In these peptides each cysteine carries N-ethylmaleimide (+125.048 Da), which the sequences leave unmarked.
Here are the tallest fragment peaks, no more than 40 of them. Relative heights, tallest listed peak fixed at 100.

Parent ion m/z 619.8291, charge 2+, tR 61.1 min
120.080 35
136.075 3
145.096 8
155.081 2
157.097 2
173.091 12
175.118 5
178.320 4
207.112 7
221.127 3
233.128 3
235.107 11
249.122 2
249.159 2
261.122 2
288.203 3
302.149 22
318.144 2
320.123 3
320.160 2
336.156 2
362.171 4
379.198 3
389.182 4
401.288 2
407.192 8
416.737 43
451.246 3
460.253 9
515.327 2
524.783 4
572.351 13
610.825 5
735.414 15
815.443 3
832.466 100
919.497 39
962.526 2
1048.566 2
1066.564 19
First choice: ATFSPYGNLIR (secure, 99%)
PTMs: none; Calculated monoisotopic mass: 1237.6455 Da; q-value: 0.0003
Annotated peaks: immonium F 120.080, immonium Y 136.075, a2 145.096, b2-H2O 155.081, b2 173.091, y1 175.118, int(FS-CO) 207.112, int(TF-CO) 221.127, int(PY-CO) 233.128, int(FS) 235.107, int(TF) 249.122, int(PY) 261.122, y2 288.203, b3-H2O 302.149, int(PYG) 318.144, b3 320.160, int(TFS) 336.156, a4 379.198, b4-H2O 389.182, y3 401.288, b4 407.192, y7++ 416.737, y8-H2O++ 451.246, y8++ 460.253, y4 515.327, y9-H2O++ 524.783, y5 572.351, precursor-H2O++ 610.825, y6 735.414, y7-NH3 815.443, y7 832.466, y8 919.497, y9-H2O 1048.566, y9 1066.564

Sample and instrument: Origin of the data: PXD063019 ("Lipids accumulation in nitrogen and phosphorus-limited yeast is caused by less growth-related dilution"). Organisms in this study: Yarrowia lipolytica and Rhodotorula toruloides. Recorded for this sample: strain: IFO0880; material: cells; method: label-free data-dependent acquisition, Orbitrap Fusion Lumos. Digestion protease: trypsin. Tandem mass spectra were obtained by HCD.